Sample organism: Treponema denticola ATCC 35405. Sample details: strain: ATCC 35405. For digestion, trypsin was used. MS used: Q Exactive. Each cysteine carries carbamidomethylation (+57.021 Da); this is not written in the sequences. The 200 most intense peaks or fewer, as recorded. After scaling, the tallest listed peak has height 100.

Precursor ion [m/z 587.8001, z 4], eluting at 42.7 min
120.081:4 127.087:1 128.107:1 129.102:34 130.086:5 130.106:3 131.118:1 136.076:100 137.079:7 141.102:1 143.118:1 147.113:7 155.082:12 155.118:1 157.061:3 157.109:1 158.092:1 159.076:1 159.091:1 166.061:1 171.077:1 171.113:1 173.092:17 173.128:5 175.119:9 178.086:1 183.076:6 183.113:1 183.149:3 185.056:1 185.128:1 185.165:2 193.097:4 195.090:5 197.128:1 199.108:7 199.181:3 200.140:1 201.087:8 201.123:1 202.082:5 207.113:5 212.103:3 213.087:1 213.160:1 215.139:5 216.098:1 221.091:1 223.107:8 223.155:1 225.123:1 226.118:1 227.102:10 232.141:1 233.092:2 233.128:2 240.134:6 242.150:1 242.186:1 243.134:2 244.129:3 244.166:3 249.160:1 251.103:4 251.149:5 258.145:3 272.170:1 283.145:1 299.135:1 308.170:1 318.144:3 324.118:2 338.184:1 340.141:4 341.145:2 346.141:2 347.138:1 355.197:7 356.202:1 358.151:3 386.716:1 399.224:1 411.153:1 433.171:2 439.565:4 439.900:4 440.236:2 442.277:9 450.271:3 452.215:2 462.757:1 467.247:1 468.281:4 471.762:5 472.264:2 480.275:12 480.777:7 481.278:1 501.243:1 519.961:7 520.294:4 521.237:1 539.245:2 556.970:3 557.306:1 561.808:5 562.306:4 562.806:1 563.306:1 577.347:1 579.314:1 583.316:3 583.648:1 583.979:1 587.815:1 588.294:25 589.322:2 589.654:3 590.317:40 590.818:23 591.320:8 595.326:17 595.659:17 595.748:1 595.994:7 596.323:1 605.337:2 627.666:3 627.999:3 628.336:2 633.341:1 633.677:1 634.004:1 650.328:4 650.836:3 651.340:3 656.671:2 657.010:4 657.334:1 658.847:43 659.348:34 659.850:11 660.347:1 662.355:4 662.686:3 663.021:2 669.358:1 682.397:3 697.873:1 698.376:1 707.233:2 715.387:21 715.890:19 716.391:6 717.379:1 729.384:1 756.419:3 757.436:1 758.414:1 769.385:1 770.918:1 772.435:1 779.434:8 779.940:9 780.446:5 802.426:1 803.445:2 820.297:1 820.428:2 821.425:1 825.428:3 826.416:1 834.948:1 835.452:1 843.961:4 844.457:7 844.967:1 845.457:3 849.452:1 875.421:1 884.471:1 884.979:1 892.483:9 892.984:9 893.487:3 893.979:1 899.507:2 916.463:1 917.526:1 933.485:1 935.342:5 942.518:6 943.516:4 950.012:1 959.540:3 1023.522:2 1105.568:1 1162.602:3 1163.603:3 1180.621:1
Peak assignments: 175.12 is y1, 232.14 is y2, 442.28 is y4, 959.54 is y8, 480.28 is y8++, 561.81 is y9++, 590.32 is y10++, 658.85 is y11++, 439.57 is y11+++, 715.39 is y12++, 779.43 is y13++, 519.96 is y13+++, 843.96 is y14++, 892.48 is y15++, 595.33 is y15+++, 633.34 is y16+++, 662.36 is y17+++, 201.09 is b2, 157.11 is y1-H2O, 158.09 is y1-NH3, 682.40 is y6-NH3, 942.52 is y8-NH3, 471.76 is y8-NH3++, 1105.57 is y9-NH3, 1162.60 is y10-NH3, 650.33 is y11-NH3++, 770.92 is y13-NH3++, 834.95 is y14-H2O++, 183.08 is b2-H2O, 346.14 is b3-H2O, 433.17 is b4-H2O, 173.09 is a2, 143.12 is int IG-CO, 171.11 is int IG, 193.10 is int GY-CO, 195.09 is int HG, 199.11 is int PE-CO, 202.08 is int SN, 212.10 is int NP, 221.09 is int GY, 223.11 is int YS-CO, 223.16 is int LH-CO, 227.10 is int PE, 233.09 is int YS-H2O, 240.13 is int EK-H2O, 242.19 is int KL, 251.10 is int YS, 251.15 is int LH, 258.15 is int EK, 299.14 is int SNP, 308.17 is int LHG, 318.14 is int GYP, 341.15 is int NPE, 355.20 is int PEK, 358.15 is int HGY, 468.28 is int PEKL, 605.34 is int PEKLH, 136.08 is immonium Y, 137.08 is immonium Y isotope, 356.20 is int PEK isotope, 439.90 is y11+++ isotope, 440.24 is y11+++ 2nd isotope, 472.26 is y8-NH3++ isotope, 480.78 is y8++ isotope, 481.28 is y8++ 2nd isotope, 520.29 is y13+++ isotope, 562.31 is y9++ isotope, 562.81 is y9++ 2nd isotope, 563.31 is y9++ 3rd isotope, 590.82 is y10++ isotope, 591.32 is y10++ 2nd isotope, 595.66 is y15+++ isotope, 595.99 is y15+++ 2nd isotope, 633.68 is y16+++ isotope, 650.84 is y11-NH3++ isotope, 651.34 is y11-NH3++ 2nd isotope, 659.35 is y11++ isotope, 659.85 is y11++ 2nd isotope, 660.35 is y11++ 3rd isotope, 662.69 is y17+++ isotope, 663.02 is y17+++ 2nd isotope, 715.89 is y12++ isotope, 716.39 is y12++ 2nd isotope, 779.94 is y13++ isotope, 780.45 is y13++ 2nd isotope, 835.45 is y14-H2O++ isotope, 844.46 is y14++ isotope, 892.98 is y15++ isotope, 893.49 is y15++ 2nd isotope, 943.52 is y8-NH3 isotope, 1163.60 is y10-NH3 isotope
What it could be:
* EAYSNPEKLHGYPYTRPIGR (0.99)
Modified residues: none; Molecular formula: C106H158N30O31; Mass error: +0.2 ppm; Matched intensity: 72%; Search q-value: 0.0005; Species: Treponema denticola; Measured neutral mass: 2347.171 Da; Order not shown by the fragments: E1-A2, P13-R16, P17-I18